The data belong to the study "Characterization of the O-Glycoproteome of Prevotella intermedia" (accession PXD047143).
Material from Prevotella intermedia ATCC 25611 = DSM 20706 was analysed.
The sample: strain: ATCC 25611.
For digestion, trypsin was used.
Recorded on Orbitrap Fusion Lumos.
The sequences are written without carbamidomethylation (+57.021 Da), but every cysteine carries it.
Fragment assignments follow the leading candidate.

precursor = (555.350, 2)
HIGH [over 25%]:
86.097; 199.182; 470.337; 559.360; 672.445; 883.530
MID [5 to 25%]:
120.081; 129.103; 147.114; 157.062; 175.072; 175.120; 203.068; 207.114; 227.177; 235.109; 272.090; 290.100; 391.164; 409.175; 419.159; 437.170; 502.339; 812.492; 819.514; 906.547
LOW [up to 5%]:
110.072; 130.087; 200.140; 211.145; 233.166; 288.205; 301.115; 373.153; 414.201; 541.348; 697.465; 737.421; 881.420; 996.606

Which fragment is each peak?
immonium L/I at 86.097; y1-H2O at 129.103; y1-NH3 at 130.087; y1 at 147.114; a2 at 199.182; b2 at 227.177; int(ADN) at 301.115; int(LADN) at 414.201; y4 at 470.337; y6 at 697.465; b7 at 737.421; y7 at 812.492; y8 at 883.530; y9 at 996.606

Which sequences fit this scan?
LLADNIPLIK (secure, 99%)
Another precursor seems to contribute: SDSFIGTLIR, charge 2, m/z 554.80; its peaks: y1 at 175.120; b2 at 203.068; y2 at 288.205; b3 at 290.100; b4 at 437.170; y4 at 502.339; y5 at 559.360; y6 at 672.445; y7 at 819.514; y8 at 906.547